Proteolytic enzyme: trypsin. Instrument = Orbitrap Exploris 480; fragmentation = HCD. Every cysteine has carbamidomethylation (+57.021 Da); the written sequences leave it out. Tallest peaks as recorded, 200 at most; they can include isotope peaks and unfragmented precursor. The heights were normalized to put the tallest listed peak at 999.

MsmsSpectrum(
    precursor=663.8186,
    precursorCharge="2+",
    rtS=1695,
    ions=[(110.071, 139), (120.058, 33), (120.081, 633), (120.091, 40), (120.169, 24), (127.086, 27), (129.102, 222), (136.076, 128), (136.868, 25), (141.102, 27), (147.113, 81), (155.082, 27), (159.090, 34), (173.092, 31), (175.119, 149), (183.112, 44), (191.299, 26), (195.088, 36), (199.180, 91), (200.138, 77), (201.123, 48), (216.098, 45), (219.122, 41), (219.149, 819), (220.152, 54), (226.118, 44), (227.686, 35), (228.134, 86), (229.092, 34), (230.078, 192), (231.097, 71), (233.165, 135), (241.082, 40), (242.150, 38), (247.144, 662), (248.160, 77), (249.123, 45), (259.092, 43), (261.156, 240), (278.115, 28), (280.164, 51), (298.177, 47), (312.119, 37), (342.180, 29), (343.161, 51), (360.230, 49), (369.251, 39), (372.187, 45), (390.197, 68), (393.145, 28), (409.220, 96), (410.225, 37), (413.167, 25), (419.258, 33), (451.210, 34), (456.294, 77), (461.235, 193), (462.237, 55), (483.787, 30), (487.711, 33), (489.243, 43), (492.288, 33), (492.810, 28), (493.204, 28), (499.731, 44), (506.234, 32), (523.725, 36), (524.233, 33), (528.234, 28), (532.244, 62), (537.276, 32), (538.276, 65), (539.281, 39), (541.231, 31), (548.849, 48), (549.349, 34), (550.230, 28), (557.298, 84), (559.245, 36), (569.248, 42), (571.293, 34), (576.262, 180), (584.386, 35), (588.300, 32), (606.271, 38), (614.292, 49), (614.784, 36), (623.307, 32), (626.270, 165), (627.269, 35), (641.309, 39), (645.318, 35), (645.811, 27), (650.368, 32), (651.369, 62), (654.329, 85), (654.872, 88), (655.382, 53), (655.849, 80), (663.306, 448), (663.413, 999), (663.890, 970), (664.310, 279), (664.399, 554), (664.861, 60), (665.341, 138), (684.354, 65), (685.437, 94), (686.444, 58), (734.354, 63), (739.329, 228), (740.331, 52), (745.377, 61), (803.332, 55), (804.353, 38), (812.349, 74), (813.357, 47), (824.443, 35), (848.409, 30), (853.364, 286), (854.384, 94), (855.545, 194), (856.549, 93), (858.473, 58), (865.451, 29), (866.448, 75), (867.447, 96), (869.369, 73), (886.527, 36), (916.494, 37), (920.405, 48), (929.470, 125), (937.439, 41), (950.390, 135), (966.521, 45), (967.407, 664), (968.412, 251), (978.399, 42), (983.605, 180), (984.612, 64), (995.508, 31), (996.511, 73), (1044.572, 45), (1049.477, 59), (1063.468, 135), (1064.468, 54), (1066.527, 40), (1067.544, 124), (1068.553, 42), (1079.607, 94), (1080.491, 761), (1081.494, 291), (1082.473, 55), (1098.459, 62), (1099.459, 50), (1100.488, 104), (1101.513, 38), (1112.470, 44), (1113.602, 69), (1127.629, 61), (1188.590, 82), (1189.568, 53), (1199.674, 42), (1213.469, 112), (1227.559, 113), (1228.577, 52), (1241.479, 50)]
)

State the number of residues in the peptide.
The peptide is 11 residues long.

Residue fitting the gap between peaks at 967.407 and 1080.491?
Measured gap 113.084 versus residue mass 113.084: a match to leucine or isoleucine (L/I).

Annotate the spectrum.
y1+ 147.11, y2+ 261.16, y3+ 390.20, y4+ 461.24, y5+ 576.26, y6+ 739.33, y7+ 853.36, y8+ 967.41, y9+ 1080.49, y10+ 1227.56, y10++ 614.29, b2+ 247.14, b3+ 360.23, b8+ 937.44, y1-H2O+ 129.10, y3-H2O+ 372.19, y5-NH3+ 559.25, y8-NH3+ 950.39, y9-NH3+ 1063.47, y9-NH3++ 532.24, b5-NH3+ 571.29, b6-NH3+ 734.35, b7-H2O+ 848.41, b8-NH3+ 920.41, b9-NH3+ 1049.48, a2+ 219.15, LN-CO internal 200.14, LN internal 228.13, NN internal 229.09, NY internal 278.12, FLNN internal 489.24, immonium F 120.08, immonium Y 136.08, a2+ 13C 220.15, y4+ 13C 462.24, y6+ 13C 740.33, y8+ 13C 968.41, y9-NH3+ 13C 1064.47, y9+ 13C 1081.49

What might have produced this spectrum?
VFLNNYDAENK
Match probability: 0.99

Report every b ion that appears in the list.
b2, b3 and b8.